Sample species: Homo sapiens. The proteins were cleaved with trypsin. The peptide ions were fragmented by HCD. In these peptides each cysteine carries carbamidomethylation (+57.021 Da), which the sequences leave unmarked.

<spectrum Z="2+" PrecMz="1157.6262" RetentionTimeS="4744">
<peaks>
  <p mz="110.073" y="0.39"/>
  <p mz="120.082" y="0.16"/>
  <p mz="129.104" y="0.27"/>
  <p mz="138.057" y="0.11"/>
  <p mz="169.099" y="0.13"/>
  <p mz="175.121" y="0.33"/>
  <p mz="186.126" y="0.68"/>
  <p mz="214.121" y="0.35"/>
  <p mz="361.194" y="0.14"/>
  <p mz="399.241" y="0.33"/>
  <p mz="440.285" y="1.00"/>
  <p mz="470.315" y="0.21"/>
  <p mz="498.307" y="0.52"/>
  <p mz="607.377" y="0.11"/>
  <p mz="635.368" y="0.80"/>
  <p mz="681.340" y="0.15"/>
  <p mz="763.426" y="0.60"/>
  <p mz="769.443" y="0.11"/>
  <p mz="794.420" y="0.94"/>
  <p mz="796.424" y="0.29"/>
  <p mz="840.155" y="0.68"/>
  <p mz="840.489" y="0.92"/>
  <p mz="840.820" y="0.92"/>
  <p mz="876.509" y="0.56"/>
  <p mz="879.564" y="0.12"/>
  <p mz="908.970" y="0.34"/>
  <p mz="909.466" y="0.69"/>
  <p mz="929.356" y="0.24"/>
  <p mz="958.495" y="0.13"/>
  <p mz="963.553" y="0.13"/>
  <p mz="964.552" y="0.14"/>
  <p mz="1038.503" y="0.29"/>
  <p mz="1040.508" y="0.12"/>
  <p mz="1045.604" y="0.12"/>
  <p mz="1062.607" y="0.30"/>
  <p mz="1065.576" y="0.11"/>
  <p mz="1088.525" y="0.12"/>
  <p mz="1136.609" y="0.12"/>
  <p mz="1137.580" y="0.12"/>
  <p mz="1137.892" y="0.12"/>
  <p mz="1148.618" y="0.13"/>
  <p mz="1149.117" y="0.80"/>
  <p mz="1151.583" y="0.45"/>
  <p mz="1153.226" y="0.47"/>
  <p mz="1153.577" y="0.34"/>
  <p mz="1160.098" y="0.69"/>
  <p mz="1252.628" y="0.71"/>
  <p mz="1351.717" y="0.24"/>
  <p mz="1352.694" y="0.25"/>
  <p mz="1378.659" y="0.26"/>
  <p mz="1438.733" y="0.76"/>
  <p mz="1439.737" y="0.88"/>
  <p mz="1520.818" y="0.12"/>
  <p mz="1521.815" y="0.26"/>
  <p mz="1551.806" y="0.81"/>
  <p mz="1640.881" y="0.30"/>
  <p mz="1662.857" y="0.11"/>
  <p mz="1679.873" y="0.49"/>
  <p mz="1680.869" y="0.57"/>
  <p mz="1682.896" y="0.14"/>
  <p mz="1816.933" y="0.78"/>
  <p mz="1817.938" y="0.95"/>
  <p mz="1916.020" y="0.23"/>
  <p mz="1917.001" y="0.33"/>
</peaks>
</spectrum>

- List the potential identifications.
  1. GKNVVHQLSVTLEDLYNGATR, 0.90

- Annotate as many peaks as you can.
  110.073 (H immonium), 169.099 (b2-NH3), 175.121 (y1), 186.126 (b2), 214.121 (int. NV), 399.241 (b4), 470.315 (a5), 498.307 (b5), 607.377 (a6), 635.368 (b6), 681.340 (y6), 763.426 (b7), 794.420 (y7), 876.509 (b8), 908.970 (y16²⁺), 909.466 (y16²⁺ iso1), 958.495 (y17²⁺), 963.553 (b9), 964.552 (b9 iso1), 1038.503 (y9), 1045.604 (b10-NH3), 1062.607 (b10), 1148.618 (precursor-H2O²⁺), 1149.117 (precursor-NH3²⁺), 1151.583 (y10), 1252.628 (y11), 1351.717 (y12), 1438.733 (y13), 1439.737 (y13 iso1), 1520.818 (b14), 1551.806 (y14), 1662.857 (y15-NH3), 1679.873 (y15), 1680.869 (y15 iso1), 1816.933 (y16), 1817.938 (y16 iso1), 1916.020 (y17)